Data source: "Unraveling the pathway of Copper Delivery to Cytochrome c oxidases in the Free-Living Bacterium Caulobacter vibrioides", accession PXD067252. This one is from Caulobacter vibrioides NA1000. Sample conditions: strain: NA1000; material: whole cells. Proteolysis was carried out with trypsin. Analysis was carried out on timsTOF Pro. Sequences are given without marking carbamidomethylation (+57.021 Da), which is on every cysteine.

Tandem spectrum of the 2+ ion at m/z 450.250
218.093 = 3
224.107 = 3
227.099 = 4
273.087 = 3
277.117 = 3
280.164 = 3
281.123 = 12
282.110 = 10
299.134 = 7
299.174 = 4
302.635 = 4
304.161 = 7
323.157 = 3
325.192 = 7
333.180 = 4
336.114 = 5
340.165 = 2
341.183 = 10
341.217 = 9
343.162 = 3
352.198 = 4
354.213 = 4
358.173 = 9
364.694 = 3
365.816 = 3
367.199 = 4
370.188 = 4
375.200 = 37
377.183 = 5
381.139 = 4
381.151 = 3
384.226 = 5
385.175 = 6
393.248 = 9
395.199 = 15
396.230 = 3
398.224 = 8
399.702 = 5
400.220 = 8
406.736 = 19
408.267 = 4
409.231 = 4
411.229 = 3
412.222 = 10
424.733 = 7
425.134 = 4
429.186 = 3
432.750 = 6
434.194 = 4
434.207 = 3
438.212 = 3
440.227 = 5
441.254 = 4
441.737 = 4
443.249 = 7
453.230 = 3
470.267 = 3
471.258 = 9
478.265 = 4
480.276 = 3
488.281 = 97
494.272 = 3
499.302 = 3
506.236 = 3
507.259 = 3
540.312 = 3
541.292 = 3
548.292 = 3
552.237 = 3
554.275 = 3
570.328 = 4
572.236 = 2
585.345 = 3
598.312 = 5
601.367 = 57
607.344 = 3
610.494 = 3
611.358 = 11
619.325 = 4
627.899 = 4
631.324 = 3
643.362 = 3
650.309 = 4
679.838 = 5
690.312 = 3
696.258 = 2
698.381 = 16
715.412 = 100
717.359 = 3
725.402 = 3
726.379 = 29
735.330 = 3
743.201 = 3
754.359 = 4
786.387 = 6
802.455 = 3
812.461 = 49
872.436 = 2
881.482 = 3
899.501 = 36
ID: SPNILAER (prob. 0.99)
Theoretical neutral mass: 898.4872 Da
Bonds covered: 6 of 7
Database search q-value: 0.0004
Protein: Methyltransferase (CCNA_01748, A0A0H3C8W5)
Measured neutral mass: 898.485 Da
Fragment annotation: b3-18 (281.12), b3-17 (282.11), b3 (299.13), y2 (304.16), int(NIL) (341.22), y3-17 (358.17), y3 (375.20), a4 (384.23), b4-17 (395.20), y7-17^2+ (398.22), y7^2+ (406.74), b4 (412.22), precursor-18^2+ (441.25), precursor-17^2+ (441.74), y4-18 (470.27), y4-17 (471.26), y4 (488.28), y5 (601.37), y6-17 (698.38), y6 (715.41), y7 (812.46), precursor (899.50)